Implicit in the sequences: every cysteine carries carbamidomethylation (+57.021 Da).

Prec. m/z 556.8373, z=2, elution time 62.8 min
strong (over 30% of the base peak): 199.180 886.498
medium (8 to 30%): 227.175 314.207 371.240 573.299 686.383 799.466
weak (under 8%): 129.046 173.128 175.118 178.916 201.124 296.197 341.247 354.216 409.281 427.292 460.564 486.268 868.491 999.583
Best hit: IISLLSDPVR, high, 99%
Formula: C50H89N13O15
Calculated monoisotopic mass: 1111.6601 Da
Precursor error: -0.1 ppm
Cleavages seen: 8 of 9
Protein's organism: Ferrimicrobium acidiphilum
Peaks accounted for: int. IS-CO 173.13, y(1) 175.12, a(2) 199.18, int. IS 201.12, b(2) 227.18, b(3)-H2O 296.20, b(3) 314.21, y(3)-NH3 354.22, y(3) 371.24, b(4)-H2O 409.28, b(4) 427.29, y(4) 486.27, y(5) 573.30, y(6) 686.38, y(7) 799.47, y(8)-H2O 868.49, y(8) 886.50, y(9) 999.58

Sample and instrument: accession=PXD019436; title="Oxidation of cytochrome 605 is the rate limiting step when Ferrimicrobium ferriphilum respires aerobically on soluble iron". The origin of the sample is Ferrimicrobium acidiphilum DSM 19497. Experimental condition: strain: DSM 19497; material: cells. Proteins were cut into peptides with trypsin. Spectra were acquired by HCD fragmentation; the instrument was Orbitrap Fusion.